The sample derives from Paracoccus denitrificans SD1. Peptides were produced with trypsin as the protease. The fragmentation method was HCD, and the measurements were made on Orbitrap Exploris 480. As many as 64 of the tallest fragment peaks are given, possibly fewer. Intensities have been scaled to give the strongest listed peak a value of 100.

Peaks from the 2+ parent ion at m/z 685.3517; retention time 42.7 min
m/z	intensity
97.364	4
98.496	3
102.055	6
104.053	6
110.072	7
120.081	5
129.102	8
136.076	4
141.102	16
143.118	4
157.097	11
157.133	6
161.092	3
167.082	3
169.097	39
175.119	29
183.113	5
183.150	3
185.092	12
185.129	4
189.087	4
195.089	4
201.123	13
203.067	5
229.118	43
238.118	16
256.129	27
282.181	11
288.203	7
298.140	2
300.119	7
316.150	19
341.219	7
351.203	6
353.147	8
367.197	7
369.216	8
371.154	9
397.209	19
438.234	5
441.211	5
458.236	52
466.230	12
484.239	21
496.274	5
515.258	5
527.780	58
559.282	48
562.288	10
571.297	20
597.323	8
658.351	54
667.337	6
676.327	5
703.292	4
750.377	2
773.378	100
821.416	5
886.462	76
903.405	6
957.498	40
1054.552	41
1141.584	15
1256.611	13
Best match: IDSPALDVTPADR - 99%
Modified residues: none
Formula: C58H96N16O22
Error: +0.2 ppm
Intensity explained: 86%
Cleavages seen: 10 of 12
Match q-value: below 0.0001
Taxon: Paracoccus denitrificans
Measured neutral mass: 1368.689 Da
Order taken from the database: P10-D12
Fragment matches: y1 at 175.119 | y4 at 458.236 | y5 at 559.282 | y6 at 658.351 | y7 at 773.378 | y8 at 886.462 | y9 at 957.498 | y10 at 1054.552 | y10^2 at 527.780 | y11 at 1141.584 | y11^2 at 571.297 | y12 at 1256.611 | b2 at 229.118 | b3 at 316.150 | b5 at 484.239 | b6 at 597.323 | y4-NH3 at 441.211 | y11-H2O^2 at 562.288 | b3-H2O at 298.140 | b5-H2O at 466.230 | a2 at 201.123 | int. PA-CO at 141.102 | int. SP-CO at 157.097 | int. AL-CO at 157.133 | int. SP-H2O at 167.082 | int. PA at 169.097 | int. SP at 185.092 | int. AL at 185.129 | int. DS at 203.067 | int. SPA-H2O at 238.118 | int. SPA at 256.129 | int. PAL at 282.181 | int. DSP at 300.119 | int. SPAL at 369.216 | int. DSPA at 371.154 | int. PALD at 397.209 | int. PALDV at 496.274